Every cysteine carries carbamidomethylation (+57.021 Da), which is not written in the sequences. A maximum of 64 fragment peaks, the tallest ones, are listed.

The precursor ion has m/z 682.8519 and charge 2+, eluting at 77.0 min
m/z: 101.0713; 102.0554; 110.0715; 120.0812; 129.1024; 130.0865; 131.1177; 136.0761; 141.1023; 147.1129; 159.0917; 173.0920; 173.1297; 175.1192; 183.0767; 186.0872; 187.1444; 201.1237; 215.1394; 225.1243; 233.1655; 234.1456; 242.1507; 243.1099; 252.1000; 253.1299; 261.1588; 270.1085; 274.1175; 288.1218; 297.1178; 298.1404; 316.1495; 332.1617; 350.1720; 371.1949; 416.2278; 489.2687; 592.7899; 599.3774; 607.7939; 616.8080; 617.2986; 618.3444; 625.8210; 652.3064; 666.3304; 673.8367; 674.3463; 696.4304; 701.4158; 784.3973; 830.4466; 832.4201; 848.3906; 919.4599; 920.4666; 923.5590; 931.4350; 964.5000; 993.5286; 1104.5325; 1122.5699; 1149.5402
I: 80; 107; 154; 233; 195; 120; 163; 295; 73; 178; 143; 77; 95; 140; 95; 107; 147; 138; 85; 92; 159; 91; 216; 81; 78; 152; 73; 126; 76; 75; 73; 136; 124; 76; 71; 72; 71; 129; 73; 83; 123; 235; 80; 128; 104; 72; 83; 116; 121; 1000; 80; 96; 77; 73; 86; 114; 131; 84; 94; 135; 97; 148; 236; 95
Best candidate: IQEYELVNVEK selected as M+1
Confidence: 90%
Modified residues: none; Matched intensity: 29%; Measured neutral mass: 1363.689 Da (M+1 peak); Residues whose order the peaks leave open: Y4-E5, L6-V7, N8-E10
Peak labels:
147.1129  y1
489.2687  y4
701.4158  y6
993.5286  y8
1122.5699  y9
625.8210  y10²⁺
242.1507  b2
371.1949  b3
129.1024  y1-H2O
130.0865  y1-NH3
616.8080  y10-H2O²⁺
617.2986  y10-NH3²⁺
225.1243  b2-NH3
673.8367  prec-NH3²⁺
101.0713  immonium Q
102.0554  immonium E
136.0761  immonium Y

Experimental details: For digestion, trypsin was used. Dissociation method: HCD.